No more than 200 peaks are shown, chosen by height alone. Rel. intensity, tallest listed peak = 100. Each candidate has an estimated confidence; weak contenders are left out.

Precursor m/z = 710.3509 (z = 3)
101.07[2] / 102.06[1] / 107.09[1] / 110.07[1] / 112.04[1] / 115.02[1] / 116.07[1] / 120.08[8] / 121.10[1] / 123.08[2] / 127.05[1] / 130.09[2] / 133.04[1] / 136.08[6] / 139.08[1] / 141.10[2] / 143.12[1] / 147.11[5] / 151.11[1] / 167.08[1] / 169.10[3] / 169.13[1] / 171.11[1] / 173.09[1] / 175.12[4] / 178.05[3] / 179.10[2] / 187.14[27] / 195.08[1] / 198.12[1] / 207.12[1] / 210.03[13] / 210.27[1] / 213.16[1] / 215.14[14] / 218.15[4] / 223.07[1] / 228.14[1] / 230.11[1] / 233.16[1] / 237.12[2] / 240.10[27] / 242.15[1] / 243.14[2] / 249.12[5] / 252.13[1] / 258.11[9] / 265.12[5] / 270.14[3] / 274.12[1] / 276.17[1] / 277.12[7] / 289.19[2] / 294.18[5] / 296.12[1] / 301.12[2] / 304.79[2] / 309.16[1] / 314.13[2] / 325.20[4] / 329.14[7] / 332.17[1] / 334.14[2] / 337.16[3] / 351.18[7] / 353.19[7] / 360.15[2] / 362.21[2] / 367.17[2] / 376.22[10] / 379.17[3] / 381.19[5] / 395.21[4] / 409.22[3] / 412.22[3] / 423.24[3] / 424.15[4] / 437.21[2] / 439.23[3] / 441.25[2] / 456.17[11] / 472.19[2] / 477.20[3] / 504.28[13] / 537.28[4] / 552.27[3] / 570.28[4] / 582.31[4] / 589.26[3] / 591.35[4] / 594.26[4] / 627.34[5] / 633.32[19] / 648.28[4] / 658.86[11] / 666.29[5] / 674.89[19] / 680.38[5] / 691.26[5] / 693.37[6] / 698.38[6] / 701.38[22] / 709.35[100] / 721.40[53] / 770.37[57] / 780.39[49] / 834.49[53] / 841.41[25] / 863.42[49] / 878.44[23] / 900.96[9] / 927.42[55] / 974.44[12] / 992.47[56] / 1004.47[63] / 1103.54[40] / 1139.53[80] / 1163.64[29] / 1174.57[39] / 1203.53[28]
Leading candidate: (ac)-SQAPATAASKAVYAPSEYFK
Conf.: 0.90
Modified residues: acetylation on the N-terminus
Molecular formula: C97H145N23O31
Monoisotopic mass: 2128.0477 Da
Explained intensity: 26%
Cleavages seen: 10 of 19
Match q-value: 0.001
Source protein: Uncharacterized protein (CHLRE_03g157700v5, A8J7H8)
Protein's organism: Chlamydomonas reinhardtii
Marked peaks:
- 147.11: y1
- 294.18: y2
- 337.16: y5^2+
- 770.37: y6
- 841.41: y7
- 1004.47: y8
- 1103.54: y9
- 552.27: y9^2+
- 1174.57: y10
- 900.96: y17^2+
- 258.11: b2
- 329.14: b3
- 130.09: y1-17
- 439.23: y3-18
- 240.10: b2-18
- 102.06: a1
- 230.11: a2
- 252.13: int PAT-18
- 270.14: int PAT
- 296.12: int PSE-18
- 314.13: int PSE
- 412.22: int PATAA
- 477.20: int PSEY
- 101.07: imm(Q)
- 120.08: imm(F)
- 136.08: imm(Y)
Looks chimeric with: TLFEM(ox)FEQSAAK (2+), giving b2 215.14, y2 218.15, y3 289.19, b3 362.21, y4 376.22, y5 504.28, y6 633.32, y7 780.39, y8 927.42, y10 1203.53

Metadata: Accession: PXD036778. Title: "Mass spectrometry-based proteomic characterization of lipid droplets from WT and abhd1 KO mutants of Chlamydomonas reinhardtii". Species of origin: Chlamydomonas reinhardtii. Lipid droplets isolated by sucrose gradient flotation from French-press lysed N-starved cells, detergent and salt washed, trypsin digested, nanoLC-MS/MS on Q Exactive HF, label-free. Sample conditions: material: isolated lipid droplets; treatment: nitrogen starvation; genotype: abhd1-1 knockout. The protease used was trypsin. The mass spectrometer used for acquisition was Q Exactive HF.